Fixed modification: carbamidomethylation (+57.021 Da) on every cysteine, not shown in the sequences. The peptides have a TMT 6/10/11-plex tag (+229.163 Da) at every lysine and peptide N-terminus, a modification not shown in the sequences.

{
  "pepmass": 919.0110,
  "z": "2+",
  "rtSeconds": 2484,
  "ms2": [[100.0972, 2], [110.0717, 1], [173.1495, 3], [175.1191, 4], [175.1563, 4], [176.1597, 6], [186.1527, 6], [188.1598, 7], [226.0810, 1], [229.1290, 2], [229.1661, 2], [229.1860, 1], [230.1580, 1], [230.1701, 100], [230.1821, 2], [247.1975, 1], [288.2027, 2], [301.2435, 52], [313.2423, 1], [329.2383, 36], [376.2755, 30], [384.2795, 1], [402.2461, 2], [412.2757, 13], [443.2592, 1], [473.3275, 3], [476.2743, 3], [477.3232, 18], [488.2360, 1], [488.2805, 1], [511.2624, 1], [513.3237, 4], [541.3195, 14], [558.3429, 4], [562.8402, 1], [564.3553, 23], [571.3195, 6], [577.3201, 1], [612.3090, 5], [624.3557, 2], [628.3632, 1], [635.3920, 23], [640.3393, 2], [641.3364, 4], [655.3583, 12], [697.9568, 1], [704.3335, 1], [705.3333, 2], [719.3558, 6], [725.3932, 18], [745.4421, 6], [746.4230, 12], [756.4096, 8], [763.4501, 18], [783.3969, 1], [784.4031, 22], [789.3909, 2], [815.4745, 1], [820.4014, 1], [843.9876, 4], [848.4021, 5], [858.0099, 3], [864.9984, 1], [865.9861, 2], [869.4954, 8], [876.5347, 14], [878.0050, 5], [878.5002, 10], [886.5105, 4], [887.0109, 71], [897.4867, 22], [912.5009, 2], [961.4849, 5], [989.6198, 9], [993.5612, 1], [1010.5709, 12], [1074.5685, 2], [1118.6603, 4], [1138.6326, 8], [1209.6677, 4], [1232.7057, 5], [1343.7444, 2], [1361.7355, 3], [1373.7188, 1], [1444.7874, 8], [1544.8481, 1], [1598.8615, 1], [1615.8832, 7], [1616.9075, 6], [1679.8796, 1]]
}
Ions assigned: 376.2755: y1, 477.3232: y2, 564.3553: y3, 635.3920: y4, 763.4501: y5, 876.5347: y6, 989.6198: y7, 1118.6603: y8, 1232.7057: y9, 1361.7355: y10, 329.2383: b1, 476.2743: b2, 719.3558: b4, 848.4021: b5, 961.4849: b6, 1074.5685: b7, 745.4421: y5-H2O, 746.4230: y5-NH3, 1343.7444: y10-H2O, 1444.7874: y11-CH4SO, 412.2757: b2-CH4SO, 541.3195: b3-CH4SO, 655.3583: b4-CH4SO, 784.4031: b5-CH4SO, 897.4867: b6-CH4SO, 1010.5709: b7-CH4SO, 1138.6326: b8-CH4SO, 1209.6677: b9-CH4SO, 301.2435: a1, 577.3201: a3, 820.4014: a5, 887.0109: p-CH4SO²⁺, 230.1701: tag ion
Putative peptide: VM(ox)ENELIQASTK (confidence 99%)
Calculated mass: 1836.0068 Da
Error: +0.3 ppm
Share of listed intensity explained: 76%
Backbone bonds with an ion: 11 of 11
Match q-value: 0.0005
Species: Mus musculus
Observed mass: 1836.007 Da
Order taken from the database: none

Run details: The biological material was derived from Mus musculus. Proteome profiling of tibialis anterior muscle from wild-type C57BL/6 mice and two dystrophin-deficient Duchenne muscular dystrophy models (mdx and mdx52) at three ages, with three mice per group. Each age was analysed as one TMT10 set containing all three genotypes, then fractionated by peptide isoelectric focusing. Proteins were digested with trypsin. Data were collected with HCD fragmentation on Q Exactive.